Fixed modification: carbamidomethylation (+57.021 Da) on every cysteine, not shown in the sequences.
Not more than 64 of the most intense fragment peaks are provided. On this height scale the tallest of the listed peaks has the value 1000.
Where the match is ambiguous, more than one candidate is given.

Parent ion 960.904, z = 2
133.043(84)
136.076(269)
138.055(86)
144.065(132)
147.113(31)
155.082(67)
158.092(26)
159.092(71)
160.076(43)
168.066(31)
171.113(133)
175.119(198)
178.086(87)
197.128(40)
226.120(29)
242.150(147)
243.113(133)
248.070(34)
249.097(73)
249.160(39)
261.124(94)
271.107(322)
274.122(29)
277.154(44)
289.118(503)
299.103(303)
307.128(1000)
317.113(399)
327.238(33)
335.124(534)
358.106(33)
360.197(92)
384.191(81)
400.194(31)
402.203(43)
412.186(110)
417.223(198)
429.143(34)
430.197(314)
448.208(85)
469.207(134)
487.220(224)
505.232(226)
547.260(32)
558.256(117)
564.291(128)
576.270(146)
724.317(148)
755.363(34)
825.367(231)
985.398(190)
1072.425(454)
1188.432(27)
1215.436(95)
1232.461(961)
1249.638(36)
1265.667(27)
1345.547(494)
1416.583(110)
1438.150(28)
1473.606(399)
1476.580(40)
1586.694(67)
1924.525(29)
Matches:
1. (+42.01)-EYLGAICSCTCFGGQR	almost certain
Modified residues: acetylation on the N-terminus
Molecular formula: C79H121N23O27S3
Calculated monoisotopic mass: 1919.7964 Da
Taxon: Homo sapiens
Fragment assignments: 175.119 y1+; 360.197 y3+; 417.223 y4+; 564.291 y5+; 724.317 y6+; 825.367 y7+; 985.398 y8+; 1072.425 y9+; 1232.461 y10+; 1345.547 y11+; 1416.583 y12+; 1473.606 y13+; 1586.694 y14+; 335.124 b2+; 448.208 b3+; 505.232 b4+; 576.270 b5+; 158.092 y1-NH3+; 400.194 y4-NH3+; 547.260 y5-NH3+; 1215.436 y10-NH3+; 317.113 b2-H2O+; 430.197 b3-H2O+; 487.220 b4-H2O+; 558.256 b5-H2O+; 144.065 a1+; 307.128 a2+; 171.113 int. LG; 242.150 int. LGA; 248.070 int. CS; 249.160 int. YL-CO; 274.122 int. IC; 277.154 int. YL; 133.043 imm C(cam); 136.076 imm Y

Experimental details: Derived from Homo sapiens. Peptides were generated by digestion with trypsin. Method used for fragmentation: HCD.